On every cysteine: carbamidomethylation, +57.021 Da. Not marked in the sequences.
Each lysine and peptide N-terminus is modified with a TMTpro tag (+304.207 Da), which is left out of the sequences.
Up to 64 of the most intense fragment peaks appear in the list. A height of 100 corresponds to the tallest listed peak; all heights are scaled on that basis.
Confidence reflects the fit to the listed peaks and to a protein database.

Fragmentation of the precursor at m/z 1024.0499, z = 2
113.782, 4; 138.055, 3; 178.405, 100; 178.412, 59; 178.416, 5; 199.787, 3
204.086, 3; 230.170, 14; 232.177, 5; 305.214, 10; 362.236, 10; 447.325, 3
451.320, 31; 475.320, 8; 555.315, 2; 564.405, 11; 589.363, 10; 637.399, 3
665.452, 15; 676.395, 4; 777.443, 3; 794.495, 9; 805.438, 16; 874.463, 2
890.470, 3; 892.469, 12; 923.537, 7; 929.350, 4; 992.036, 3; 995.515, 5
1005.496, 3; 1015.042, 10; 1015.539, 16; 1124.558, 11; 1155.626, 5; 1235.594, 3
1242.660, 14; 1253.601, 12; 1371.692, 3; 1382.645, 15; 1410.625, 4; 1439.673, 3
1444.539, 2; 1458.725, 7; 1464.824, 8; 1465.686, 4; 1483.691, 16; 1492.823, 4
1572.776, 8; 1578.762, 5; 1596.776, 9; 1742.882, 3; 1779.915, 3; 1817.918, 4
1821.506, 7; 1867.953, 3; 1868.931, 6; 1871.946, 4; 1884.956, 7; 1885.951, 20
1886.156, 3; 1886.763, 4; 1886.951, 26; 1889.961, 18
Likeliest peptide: GLNSESMTEETLK
Probability: 99%
Close rivals: none
Modified residues: only the fixed ones | Formula: C74[13C]14H149N17[15N]4O31S | Monoisotopic mass: 2046.0800 Da | Cleavages seen: 11 of 12 | Taxon: Homo sapiens | Neutral mass: 2046.085 Da | Residues whose order the peaks leave open: M7-T8
Peaks accounted for: 451.320 -> y1, 564.405 -> y2, 665.452 -> y3, 794.495 -> y4, 923.537 -> y5, 1155.626 -> y7, 1242.660 -> y8, 1371.692 -> y9, 1458.725 -> y10, 1572.776 -> y11, 362.236 -> b1, 475.320 -> b2, 589.363 -> b3, 676.395 -> b4, 805.438 -> b5, 892.469 -> b6, 1124.558 -> b8, 1253.601 -> b9, 1382.645 -> b10, 1483.691 -> b11, 1596.776 -> b12, 874.463 -> b6-18, 1005.496 -> b7-18, 1235.594 -> b9-18, 1465.686 -> b11-18, 1578.762 -> b12-18, 447.325 -> a2, 777.443 -> a5, 1015.042 -> precursor-18^2, 1015.539 -> precursor-17^2, 305.214 -> tag ion

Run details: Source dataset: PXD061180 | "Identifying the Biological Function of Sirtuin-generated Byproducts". organism=Homo sapiens. Proteins were digested with trypsin. MS2 spectra: HCD, acquired on Orbitrap Fusion Lumos.